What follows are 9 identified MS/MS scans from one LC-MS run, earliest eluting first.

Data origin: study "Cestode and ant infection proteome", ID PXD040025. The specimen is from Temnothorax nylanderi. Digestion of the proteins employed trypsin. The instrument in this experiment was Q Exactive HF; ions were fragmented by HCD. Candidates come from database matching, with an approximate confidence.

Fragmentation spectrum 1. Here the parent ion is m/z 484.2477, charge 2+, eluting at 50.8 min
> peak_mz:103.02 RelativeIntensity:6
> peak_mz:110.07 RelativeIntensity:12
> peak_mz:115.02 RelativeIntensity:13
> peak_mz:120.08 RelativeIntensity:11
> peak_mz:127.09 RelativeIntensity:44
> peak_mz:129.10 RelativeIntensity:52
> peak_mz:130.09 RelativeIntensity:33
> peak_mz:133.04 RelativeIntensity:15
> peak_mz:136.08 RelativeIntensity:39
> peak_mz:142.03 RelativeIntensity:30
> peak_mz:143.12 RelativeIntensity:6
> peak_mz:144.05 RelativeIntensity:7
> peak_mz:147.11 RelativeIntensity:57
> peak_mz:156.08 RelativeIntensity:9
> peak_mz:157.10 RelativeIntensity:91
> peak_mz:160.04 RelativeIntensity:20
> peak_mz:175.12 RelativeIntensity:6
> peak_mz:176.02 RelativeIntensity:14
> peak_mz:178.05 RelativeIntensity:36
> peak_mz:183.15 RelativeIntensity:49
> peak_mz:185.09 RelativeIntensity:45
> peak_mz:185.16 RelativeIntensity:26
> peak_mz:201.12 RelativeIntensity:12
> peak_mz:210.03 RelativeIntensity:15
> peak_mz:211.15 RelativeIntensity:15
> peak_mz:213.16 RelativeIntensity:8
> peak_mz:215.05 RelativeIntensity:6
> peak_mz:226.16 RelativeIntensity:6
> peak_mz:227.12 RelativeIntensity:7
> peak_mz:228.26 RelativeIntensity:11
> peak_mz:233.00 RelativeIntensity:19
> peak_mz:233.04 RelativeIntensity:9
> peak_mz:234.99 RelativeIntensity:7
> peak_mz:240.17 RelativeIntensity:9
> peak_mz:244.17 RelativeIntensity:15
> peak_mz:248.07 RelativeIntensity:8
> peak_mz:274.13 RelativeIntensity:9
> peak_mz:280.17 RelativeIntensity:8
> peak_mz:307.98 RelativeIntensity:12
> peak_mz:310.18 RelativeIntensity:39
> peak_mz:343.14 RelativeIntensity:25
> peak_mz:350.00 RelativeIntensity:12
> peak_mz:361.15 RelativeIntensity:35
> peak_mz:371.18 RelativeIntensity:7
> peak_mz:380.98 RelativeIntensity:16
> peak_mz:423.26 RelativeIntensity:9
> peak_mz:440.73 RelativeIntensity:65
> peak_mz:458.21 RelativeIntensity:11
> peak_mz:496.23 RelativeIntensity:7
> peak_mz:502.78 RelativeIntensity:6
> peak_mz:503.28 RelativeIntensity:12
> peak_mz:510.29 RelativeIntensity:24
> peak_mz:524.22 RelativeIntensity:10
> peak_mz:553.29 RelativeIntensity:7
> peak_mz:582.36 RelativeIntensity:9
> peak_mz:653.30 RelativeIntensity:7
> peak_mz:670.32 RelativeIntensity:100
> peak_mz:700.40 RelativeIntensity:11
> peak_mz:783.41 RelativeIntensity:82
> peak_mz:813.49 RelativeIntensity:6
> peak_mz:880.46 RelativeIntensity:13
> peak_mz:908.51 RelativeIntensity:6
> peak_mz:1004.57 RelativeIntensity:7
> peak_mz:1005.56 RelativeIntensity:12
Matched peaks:
y1+ +K: 147.11
y2+ +Y: 310.18
y3+ +L: 423.26
y4+ +S: 510.29
y5+ +C(+57.02): 670.32
y6+ +I: 783.41
y7+ +P: 880.46
y7++: 440.73
b2+ +SP: 185.09
b4+ +IC(+57.02): 458.21
y1-H2O+: 129.10
y1-NH3+: 130.09
y5-NH3+: 653.30
b3-H2O+: 280.17
a2+: 157.10
internal PI-CO: 183.15
internal SL: 201.12
internal PI: 211.15
internal C(+57.02)S: 248.07
internal IC(+57.02)S-H2O: 343.14
internal IC(+57.02)S: 361.15
internal PIC(+57.02): 371.18
internal C(+57.02)SLY: 524.22
immonium C(cam): 133.04
immonium Y: 136.08
Suggested sequence: SPIC(+57.02)SLYK, probability 0.90

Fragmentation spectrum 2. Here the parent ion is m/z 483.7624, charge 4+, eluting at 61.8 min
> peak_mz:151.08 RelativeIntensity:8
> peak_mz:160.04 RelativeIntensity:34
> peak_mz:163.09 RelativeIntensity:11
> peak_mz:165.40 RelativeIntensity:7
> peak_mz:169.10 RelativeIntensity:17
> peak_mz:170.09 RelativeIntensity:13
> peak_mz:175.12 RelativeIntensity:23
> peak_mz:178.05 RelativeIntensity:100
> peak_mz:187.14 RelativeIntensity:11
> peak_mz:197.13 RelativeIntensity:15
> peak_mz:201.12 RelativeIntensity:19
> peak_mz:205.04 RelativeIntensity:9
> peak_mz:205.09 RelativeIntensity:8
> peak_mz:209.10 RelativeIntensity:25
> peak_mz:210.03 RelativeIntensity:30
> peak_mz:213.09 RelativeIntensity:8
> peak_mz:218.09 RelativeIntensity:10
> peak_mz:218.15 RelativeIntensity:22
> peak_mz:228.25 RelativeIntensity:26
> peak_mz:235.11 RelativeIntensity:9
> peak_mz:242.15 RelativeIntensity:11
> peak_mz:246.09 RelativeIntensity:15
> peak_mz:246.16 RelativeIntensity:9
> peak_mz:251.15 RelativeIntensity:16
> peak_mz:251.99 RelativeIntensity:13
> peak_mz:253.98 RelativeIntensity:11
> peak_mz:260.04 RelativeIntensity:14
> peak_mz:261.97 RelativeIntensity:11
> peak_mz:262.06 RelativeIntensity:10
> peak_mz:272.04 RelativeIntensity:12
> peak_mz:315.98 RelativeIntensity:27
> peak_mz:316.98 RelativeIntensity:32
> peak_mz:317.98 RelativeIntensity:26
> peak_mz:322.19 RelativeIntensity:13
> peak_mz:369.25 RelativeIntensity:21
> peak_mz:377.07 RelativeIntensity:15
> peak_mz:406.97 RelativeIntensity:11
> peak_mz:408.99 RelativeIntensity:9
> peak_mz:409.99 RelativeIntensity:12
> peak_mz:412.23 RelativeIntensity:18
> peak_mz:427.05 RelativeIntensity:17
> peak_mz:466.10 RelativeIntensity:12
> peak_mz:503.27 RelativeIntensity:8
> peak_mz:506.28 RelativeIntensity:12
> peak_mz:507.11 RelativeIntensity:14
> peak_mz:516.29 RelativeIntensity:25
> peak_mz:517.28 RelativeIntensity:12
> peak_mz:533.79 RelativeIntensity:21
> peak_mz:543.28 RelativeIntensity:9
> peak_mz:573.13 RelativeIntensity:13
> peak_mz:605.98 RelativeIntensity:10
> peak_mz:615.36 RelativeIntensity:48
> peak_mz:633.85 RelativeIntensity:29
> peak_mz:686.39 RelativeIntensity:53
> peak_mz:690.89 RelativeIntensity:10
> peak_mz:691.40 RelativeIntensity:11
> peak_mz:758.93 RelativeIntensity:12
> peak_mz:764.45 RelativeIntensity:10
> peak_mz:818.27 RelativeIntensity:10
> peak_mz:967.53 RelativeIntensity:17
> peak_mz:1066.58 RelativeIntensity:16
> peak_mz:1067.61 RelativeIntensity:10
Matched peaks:
y1+ +R: 175.12
y2+ +A: 246.16
y5+ +NGV: 516.29
y6+ +V: 615.36
y7+ +A: 686.39
y8++ +H: 412.23
y11+ +VGS: 1066.58
y11++: 533.79
y13++ +SI: 633.85
y15++ +HL: 758.93
y15+++: 506.28
b10-NH3++: 503.27
internal AHL: 322.19
Suggested sequence: VNMAHLSIVGSHAVNGVAR, probability 0.99

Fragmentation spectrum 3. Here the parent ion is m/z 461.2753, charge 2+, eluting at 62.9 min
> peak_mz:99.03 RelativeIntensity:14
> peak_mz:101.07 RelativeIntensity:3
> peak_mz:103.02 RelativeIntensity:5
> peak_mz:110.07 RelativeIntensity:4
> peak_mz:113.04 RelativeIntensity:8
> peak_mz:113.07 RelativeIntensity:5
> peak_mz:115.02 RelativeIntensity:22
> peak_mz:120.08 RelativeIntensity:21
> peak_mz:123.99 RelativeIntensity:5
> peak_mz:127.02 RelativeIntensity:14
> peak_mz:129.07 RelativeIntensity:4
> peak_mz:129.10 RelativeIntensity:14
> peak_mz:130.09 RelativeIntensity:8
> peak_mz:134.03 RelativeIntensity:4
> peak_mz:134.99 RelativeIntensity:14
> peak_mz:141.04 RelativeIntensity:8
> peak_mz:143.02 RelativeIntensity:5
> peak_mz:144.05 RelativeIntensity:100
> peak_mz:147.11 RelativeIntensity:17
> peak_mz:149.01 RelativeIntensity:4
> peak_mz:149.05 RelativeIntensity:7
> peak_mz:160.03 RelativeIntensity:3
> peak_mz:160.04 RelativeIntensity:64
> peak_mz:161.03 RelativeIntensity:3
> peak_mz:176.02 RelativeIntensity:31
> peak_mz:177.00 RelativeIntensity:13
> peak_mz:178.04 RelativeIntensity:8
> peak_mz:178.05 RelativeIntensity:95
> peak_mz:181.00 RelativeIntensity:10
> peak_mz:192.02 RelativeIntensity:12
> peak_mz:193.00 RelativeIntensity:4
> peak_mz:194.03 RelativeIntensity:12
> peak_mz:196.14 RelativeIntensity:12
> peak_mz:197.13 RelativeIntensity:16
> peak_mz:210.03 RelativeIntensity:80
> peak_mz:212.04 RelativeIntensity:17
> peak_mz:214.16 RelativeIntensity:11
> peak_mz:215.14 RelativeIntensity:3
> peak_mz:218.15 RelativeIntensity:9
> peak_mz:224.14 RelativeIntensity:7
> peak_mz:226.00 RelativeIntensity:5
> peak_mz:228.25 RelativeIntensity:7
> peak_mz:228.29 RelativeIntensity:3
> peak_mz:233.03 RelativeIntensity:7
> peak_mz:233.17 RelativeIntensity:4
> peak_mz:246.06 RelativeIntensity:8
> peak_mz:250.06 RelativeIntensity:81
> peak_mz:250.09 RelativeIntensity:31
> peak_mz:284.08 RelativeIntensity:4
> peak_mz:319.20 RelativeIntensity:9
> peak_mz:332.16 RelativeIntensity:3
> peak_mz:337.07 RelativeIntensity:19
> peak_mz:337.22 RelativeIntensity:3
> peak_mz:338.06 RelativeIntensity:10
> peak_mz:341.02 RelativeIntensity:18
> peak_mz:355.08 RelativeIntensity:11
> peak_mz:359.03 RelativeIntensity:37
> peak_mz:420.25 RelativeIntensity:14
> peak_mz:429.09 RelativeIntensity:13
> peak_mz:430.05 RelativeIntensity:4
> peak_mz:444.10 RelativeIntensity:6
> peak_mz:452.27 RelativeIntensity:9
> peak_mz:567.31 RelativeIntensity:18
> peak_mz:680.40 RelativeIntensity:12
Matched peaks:
y1+ +K: 147.11
y2+ +A: 218.15
y3+ +T: 319.20
y4+ +T: 420.25
y5+ +F: 567.31
y6+ +L: 680.40
y1-H2O+: 129.10
y1-NH3+: 130.09
b2-H2O+: 224.14
b3-H2O+: 337.22
a1+: 101.07
a2+: 214.16
precursor-H2O++: 452.27
immonium F: 120.08
Suggested sequence: QLLFTTAK, probability 0.90

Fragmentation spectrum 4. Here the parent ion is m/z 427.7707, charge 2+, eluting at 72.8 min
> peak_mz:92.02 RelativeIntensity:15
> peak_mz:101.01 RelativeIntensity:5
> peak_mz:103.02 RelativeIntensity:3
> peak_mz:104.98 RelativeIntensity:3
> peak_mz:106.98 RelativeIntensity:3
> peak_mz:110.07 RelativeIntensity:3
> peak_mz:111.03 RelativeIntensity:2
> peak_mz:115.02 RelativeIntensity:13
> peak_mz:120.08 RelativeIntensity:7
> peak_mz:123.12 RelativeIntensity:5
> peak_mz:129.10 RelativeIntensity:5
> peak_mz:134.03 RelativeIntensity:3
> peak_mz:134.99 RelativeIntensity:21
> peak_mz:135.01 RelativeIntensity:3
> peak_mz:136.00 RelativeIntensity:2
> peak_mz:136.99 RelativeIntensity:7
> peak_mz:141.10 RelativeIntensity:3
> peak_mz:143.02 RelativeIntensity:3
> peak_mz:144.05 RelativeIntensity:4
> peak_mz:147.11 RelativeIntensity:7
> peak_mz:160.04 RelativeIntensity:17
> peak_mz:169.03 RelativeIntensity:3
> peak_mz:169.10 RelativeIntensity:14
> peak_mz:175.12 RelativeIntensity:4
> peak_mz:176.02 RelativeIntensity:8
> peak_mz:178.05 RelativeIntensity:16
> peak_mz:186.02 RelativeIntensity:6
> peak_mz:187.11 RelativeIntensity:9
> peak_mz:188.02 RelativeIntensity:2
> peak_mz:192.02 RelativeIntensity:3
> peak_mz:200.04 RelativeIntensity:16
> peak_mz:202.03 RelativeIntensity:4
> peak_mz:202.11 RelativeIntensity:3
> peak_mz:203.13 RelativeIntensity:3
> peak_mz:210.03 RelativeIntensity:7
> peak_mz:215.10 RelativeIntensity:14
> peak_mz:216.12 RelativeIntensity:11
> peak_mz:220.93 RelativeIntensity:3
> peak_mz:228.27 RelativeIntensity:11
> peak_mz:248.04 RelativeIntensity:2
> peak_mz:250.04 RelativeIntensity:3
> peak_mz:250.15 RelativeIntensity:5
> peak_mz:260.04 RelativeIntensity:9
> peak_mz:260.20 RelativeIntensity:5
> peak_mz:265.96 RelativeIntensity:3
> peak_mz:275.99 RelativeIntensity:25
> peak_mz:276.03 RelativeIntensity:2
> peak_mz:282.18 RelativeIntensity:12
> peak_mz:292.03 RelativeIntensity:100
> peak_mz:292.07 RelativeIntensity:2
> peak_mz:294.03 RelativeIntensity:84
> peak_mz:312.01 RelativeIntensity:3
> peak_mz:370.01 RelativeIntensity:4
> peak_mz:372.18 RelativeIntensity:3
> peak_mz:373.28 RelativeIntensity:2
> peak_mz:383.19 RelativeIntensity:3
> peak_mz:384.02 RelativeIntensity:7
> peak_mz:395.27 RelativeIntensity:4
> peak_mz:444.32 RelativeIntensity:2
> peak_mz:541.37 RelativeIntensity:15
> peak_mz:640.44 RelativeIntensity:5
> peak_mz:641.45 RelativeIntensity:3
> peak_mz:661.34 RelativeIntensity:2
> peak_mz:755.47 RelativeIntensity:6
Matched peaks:
y1+ +K: 147.11
y2+ +I: 260.20
y3+ +I: 373.28
y4+ +A: 444.32
y5+ +P: 541.37
y6+ +V: 640.44
y7+ +D: 755.47
b2+ +VD: 215.10
y1-H2O+: 129.10
a2+: 187.11
Suggested sequence: VDVPAIIK, probability 0.90

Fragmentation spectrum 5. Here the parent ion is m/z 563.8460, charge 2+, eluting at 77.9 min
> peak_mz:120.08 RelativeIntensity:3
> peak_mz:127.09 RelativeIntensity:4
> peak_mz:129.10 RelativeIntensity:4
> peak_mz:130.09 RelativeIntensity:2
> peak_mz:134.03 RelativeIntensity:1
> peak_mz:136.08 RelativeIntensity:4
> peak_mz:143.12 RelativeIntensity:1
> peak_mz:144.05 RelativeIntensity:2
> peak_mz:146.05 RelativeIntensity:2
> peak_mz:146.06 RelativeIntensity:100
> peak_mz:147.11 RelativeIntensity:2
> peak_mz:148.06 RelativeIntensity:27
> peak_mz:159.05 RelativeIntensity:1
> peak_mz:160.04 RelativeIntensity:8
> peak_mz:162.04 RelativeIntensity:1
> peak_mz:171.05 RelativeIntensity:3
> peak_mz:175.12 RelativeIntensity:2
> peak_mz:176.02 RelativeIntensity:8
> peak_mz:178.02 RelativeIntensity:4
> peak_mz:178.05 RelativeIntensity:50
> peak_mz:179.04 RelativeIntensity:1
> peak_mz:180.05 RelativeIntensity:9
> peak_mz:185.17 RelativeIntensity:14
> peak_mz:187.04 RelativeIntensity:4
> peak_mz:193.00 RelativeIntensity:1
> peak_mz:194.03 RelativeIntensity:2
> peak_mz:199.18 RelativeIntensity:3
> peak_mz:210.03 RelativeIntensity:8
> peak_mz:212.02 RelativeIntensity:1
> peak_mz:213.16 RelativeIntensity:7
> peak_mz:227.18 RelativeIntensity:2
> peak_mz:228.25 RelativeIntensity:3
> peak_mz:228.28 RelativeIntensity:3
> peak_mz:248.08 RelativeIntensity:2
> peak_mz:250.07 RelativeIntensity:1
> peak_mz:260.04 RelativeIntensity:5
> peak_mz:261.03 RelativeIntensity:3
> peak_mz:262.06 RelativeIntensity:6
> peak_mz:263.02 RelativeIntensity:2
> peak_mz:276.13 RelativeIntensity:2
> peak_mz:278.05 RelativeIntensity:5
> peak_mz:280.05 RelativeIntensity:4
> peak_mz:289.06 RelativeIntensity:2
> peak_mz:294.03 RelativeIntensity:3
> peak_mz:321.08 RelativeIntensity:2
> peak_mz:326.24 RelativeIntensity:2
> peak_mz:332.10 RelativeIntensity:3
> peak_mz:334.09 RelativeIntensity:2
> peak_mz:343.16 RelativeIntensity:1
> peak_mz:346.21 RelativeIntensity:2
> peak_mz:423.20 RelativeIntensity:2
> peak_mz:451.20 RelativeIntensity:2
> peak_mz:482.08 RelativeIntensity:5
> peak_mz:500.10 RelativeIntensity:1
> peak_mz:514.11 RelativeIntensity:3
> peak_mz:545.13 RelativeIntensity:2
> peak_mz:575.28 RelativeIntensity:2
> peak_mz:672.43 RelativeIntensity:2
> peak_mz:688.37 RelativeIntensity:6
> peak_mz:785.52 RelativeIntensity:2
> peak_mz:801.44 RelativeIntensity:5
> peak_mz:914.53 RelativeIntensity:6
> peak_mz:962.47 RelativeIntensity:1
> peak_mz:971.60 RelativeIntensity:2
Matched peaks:
y1+ +K: 147.11
y3+ +AQ: 346.21
y5+ +ND: 575.28
y6+ +L: 688.37
y7+ +L: 801.44
y8+ +L: 914.53
b2+ +VI: 213.16
b3+ +L: 326.24
y1-H2O+: 129.10
y1-NH3+: 130.09
a2+: 185.17
Suggested sequence: VILLLNDAQK, probability 0.90

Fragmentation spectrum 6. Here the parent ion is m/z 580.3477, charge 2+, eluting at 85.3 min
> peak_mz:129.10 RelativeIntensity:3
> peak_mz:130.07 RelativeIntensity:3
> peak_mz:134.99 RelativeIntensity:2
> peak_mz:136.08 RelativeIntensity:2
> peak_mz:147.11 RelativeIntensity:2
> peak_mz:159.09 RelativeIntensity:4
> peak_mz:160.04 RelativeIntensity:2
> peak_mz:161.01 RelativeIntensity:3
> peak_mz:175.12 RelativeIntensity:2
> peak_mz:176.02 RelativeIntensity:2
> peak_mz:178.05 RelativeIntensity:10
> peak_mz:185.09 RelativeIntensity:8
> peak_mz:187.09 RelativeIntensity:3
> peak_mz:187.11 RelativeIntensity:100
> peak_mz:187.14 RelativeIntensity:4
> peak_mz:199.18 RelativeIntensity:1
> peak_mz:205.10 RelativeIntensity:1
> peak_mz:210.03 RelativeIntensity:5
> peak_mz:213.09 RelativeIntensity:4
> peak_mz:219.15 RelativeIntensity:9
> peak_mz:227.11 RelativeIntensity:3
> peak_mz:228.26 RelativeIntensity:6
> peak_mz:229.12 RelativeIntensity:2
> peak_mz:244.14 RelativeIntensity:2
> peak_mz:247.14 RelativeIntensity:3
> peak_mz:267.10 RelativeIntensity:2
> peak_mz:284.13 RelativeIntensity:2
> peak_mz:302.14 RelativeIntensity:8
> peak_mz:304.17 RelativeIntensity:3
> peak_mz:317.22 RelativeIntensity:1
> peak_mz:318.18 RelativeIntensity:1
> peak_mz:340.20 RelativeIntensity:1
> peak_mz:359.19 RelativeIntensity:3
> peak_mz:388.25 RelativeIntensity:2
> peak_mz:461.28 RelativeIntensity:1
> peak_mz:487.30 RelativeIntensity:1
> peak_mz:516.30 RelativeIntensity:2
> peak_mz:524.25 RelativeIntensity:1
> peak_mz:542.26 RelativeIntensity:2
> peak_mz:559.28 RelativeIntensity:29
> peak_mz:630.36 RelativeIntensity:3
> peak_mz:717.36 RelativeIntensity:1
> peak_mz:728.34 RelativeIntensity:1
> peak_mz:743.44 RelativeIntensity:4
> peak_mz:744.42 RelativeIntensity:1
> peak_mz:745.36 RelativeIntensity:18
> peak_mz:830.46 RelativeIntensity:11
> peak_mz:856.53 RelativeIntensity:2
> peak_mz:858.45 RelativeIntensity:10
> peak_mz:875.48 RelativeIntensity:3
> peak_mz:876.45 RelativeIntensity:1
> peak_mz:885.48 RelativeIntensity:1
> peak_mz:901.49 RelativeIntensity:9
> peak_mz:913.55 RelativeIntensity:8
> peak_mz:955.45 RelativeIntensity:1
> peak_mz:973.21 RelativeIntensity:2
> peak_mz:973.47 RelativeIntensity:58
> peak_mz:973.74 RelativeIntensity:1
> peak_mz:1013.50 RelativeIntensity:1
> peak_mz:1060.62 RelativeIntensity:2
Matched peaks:
y1+ +K: 147.11
y3+ +GI: 317.22
y4+ +A: 388.25
y6+ +NQ: 630.36
y7+ +L: 743.44
y8+ +L: 856.53
y9+ +G: 913.55
y10+ +F: 1060.62
b2+ +VF: 247.14
b3+ +G: 304.17
y1-H2O+: 129.10
a2+: 219.15
Suggested sequence: VFGLLNQAGIK, probability 0.90

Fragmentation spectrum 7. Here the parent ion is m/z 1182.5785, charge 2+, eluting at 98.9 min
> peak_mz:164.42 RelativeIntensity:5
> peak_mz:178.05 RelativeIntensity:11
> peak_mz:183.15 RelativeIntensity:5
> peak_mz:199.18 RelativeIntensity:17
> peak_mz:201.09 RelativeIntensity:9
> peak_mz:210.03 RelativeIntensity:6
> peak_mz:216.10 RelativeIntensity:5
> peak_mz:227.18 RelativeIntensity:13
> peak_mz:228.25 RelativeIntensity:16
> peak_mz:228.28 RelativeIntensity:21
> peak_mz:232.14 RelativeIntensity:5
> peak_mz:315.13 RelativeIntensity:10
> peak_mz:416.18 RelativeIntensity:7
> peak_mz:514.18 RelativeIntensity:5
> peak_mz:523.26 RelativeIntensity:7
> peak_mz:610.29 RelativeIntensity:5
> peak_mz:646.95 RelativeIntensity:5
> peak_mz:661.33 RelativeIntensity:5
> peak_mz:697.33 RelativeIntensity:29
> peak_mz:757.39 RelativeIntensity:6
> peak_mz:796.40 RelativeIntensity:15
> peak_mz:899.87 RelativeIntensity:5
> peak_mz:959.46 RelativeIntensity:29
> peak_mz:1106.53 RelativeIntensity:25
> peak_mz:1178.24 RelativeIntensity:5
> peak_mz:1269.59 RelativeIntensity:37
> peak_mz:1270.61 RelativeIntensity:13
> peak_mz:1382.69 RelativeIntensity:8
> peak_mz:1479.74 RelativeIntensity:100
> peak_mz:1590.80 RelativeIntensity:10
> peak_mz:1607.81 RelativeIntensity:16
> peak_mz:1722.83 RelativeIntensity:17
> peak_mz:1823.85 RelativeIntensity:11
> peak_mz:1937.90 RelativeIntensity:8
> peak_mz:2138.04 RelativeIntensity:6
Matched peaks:
y2+ +GR: 232.14
y4+ +YQ: 523.26
y5+ +S: 610.29
y6+ +S: 697.33
y7+ +V: 796.40
y8+ +Y: 959.46
y9+ +F: 1106.53
y10+ +Y: 1269.59
y11+ +I: 1382.69
y12+ +P: 1479.74
y13+ +Q: 1607.81
y14+ +D: 1722.83
y15+ +T: 1823.85
y16+ +N: 1937.90
b2+ +LI: 227.18
a2+: 199.18
internal AE: 201.09
internal NT: 216.10
internal AEN: 315.13
Suggested sequence: LIAENTDQPIYFYVSSYQGR, probability 0.99

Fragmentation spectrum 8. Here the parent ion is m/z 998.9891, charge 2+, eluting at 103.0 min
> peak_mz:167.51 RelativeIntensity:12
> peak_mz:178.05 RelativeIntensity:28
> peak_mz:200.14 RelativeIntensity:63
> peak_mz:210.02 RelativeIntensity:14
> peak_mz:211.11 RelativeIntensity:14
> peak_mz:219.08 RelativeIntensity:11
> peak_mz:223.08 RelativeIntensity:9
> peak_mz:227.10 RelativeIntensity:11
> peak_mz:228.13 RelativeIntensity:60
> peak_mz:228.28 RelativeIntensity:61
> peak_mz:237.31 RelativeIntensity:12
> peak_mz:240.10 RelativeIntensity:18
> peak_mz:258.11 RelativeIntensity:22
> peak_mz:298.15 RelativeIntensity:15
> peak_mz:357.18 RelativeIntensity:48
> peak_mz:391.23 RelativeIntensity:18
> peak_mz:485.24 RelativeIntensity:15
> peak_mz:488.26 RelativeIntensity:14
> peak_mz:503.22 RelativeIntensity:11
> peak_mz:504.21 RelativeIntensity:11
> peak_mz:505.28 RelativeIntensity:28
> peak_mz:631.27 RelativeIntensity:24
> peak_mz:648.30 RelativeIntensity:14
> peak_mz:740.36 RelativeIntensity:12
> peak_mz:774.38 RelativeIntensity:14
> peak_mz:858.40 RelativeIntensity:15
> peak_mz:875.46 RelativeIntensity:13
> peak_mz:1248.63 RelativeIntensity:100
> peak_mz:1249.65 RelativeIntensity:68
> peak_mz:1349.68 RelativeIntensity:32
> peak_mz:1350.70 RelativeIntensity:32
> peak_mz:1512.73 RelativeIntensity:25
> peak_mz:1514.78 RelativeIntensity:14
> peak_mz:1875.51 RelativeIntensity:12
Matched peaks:
y3+ +PFK: 391.23
y4+ +N: 505.28
y7+ +EQI: 875.46
y10+ +PEF: 1248.63
y11+ +T: 1349.68
y12+ +Y: 1512.73
b2+ +NL: 228.13
b3+ +E: 357.18
b4+ +Q: 485.24
b5+ +Y: 648.30
y4-NH3+: 488.26
b2-NH3+: 211.11
b5-NH3+: 631.27
a2+: 200.14
internal PE: 227.10
internal EQ-H2O: 240.10
internal EQ: 258.11
Suggested sequence: NLEQYTPEFEQINPFK, probability 0.99

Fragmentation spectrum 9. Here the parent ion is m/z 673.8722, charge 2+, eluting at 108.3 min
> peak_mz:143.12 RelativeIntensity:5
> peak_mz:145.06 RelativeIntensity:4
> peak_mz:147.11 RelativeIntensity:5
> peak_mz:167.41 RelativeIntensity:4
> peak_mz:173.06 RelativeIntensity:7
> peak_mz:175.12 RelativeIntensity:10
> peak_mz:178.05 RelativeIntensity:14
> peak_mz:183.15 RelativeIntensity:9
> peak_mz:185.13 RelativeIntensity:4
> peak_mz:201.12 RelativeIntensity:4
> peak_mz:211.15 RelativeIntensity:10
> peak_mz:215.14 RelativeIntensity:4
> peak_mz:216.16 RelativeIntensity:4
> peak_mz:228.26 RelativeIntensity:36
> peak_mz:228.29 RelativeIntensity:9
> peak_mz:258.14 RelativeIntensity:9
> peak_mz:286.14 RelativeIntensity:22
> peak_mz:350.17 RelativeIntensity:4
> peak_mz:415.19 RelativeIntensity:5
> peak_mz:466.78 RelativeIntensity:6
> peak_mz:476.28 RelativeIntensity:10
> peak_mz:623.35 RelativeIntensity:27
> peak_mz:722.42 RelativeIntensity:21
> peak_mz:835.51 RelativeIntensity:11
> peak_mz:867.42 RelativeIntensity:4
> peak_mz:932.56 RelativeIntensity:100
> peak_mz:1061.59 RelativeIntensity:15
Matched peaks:
y1+ +R: 175.12
y4+ +TLS: 476.28
y5+ +F: 623.35
y6+ +V: 722.42
y7+ +L: 835.51
y8+ +P: 932.56
y8++: 466.78
y9+ +E: 1061.59
b2+ +DG: 173.06
b3+ +L: 286.14
b4+ +E: 415.19
a2+: 145.06
a3+: 258.14
internal PL-CO: 183.15
internal LS: 201.12
internal PL: 211.15
Suggested sequence: DGLEPLVFTLSR, probability 0.99